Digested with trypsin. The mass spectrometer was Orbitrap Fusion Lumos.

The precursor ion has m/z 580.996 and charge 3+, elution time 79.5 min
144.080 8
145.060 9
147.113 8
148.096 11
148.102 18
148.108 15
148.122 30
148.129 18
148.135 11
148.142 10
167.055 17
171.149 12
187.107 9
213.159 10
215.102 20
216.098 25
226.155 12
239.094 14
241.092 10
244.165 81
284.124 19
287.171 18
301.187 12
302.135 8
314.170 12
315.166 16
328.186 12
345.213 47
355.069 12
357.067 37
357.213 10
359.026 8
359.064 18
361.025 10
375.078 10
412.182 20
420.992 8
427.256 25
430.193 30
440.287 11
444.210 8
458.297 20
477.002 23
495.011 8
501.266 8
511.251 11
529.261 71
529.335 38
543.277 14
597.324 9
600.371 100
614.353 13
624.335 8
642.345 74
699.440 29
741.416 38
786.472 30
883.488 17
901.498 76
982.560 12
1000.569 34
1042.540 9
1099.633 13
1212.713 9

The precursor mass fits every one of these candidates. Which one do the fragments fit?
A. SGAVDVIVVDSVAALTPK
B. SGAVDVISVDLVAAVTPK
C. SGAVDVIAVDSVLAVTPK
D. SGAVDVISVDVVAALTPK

The answer is A, SGAVDVIVVDSVAALTPK. Matched ions (b and y): 20 for A, 11 for B, 11 for C and 16 for D.

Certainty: 99%
Assigned peaks: {"145.06": "b2", "147.11": "y1", "187.11": "int(SV)", "213.16": "int(VI)", "215.10": "int(VD)", "216.10": "b3", "226.16": "y2-H2O", "244.17": "y2", "284.12": "int(VDS-H2O)", "287.17": "a4", "302.14": "int(VDS)", "314.17": "int(VDV)", "315.17": "b4", "328.19": "y3-NH3", "345.21": "y3", "357.21": "int(AALT)", "412.18": "b5-H2O", "427.26": "int(VDVI)", "430.19": "b5", "440.29": "y4-H2O", "458.30": "y4", "501.27": "a6", "511.25": "b6-H2O", "529.26": "b6", "529.34": "y5", "600.37": "y6", "614.35": "a7", "624.34": "b7-H2O", "642.35": "b7", "699.44": "y7", "741.42": "b8", "786.47": "y8", "883.49": "y9-H2O", "901.50": "y9", "982.56": "y10-H2O", "1000.57": "y10", "1042.54": "b11", "1099.63": "y11", "1212.71": "y12"}